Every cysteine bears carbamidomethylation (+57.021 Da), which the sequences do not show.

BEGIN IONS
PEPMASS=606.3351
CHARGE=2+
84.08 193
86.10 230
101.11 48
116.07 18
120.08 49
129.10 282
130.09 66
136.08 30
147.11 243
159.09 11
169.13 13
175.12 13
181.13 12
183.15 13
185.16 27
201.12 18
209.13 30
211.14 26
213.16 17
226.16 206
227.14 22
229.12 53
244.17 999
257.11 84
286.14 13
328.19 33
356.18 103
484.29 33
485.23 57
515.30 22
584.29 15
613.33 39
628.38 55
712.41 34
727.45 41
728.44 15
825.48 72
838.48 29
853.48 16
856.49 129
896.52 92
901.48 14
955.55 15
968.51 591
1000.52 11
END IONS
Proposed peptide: (fo)-DLVEVLRDPK
Confidence: 90%
Modified residues: formylation on the N-terminus; Mass error: -0.1 ppm; Intensity explained: 89%; Protein: Biotin carboxylase (SMACR_09567, A0A8S8ZG96); Order not fixed by the main ion series: D1-L2
Explained peaks: y2 = 244.17, b8 = 968.51, y1-H2O = 129.10, y1 = 147.11, L/I immonium = 86.10, y2-H2O = 226.16, K-NH3 immonium = 84.08, y7 = 856.49, b3 = 356.18, b2 = 257.11, a7 = 825.48, y1-NH3 = 130.09, b4 = 485.23, y5 = 628.38, a2 = 229.12, K immonium = 101.11, y6 = 727.45, a3 = 328.19, int(VLRD) = 484.29, y7-H2O = 838.48, int(LV-CO) = 185.16, y4 = 515.30, y2-NH3 = 227.14, int(LV) = 213.16, b7 = 853.48, b5 = 584.29

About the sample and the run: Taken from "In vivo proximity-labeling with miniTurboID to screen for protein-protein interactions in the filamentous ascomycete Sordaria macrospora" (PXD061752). The sample analysed here came from Sordaria macrospora. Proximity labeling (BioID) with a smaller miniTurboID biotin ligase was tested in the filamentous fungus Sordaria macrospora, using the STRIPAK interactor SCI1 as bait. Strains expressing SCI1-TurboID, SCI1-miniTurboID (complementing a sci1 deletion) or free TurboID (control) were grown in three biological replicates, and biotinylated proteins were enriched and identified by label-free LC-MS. The sample: material: mycelium, biotin affinity-enriched proteins; medium: Biomalt maize medium. Proteins were subjected to digestion with trypsin. Mass spectrometer: Q Exactive HF. Fragment peaks have been charge-reduced to 1+ wherever their charge could be determined.